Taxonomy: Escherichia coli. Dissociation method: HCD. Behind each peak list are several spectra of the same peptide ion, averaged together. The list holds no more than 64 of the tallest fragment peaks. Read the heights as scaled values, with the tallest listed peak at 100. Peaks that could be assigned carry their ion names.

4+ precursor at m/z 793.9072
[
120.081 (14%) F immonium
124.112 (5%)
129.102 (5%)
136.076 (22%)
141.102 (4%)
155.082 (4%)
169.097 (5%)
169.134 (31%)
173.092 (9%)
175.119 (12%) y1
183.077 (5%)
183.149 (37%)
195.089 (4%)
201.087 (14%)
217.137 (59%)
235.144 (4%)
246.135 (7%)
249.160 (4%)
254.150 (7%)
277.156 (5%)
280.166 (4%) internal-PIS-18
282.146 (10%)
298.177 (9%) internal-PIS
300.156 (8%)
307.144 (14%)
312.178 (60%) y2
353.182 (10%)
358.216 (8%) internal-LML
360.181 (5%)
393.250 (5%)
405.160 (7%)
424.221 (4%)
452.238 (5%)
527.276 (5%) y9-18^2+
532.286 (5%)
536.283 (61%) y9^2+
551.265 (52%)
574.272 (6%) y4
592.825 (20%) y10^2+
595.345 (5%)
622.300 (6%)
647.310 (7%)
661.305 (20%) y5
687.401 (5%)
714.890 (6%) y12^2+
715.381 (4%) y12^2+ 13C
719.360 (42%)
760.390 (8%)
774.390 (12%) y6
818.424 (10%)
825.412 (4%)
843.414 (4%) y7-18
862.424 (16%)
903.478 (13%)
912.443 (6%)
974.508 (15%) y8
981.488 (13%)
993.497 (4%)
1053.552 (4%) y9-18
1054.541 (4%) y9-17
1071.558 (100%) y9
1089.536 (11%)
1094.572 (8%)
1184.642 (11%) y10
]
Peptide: SAM[Oxidation]EPVWNGKEFVPRLMLPISLSFDHR
Probability: 65%
Competing matches: SAMEPVWNGKEFVPRLM[Oxidation]LPISLSFDHR [15%]; SAMEPVW[Oxidation]NGKEFVPRLMLPISLSFDHR [10%]
From protein: Dihydrolipoyllysine-residue acetyltransferase component of pyruvate dehydrogenase complex (aceF, P06959)
Protein positions: 578-604